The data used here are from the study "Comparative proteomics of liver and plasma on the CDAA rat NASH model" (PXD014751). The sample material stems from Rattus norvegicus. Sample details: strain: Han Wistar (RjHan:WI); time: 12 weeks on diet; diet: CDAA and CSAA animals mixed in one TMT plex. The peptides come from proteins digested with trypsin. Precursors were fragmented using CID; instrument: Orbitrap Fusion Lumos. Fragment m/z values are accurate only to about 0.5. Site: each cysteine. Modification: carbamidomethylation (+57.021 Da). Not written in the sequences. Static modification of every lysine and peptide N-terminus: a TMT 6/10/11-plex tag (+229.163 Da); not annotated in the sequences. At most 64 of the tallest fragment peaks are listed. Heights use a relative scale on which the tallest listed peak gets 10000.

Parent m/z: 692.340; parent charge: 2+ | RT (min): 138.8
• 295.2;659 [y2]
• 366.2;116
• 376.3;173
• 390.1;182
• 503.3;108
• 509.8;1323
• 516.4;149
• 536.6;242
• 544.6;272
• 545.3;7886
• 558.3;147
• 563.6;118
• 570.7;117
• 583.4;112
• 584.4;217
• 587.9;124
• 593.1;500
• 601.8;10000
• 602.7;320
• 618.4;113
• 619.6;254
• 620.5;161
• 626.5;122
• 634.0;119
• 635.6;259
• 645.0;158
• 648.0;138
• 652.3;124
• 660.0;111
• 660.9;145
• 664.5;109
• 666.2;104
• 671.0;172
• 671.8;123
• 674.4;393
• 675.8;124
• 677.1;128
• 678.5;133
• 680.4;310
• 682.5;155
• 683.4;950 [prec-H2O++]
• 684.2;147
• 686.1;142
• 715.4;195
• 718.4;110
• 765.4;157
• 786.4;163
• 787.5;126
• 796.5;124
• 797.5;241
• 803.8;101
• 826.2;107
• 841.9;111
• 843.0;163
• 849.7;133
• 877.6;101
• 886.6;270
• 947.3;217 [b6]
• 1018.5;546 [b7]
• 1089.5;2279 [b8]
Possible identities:
- SQICDNAALY, 80%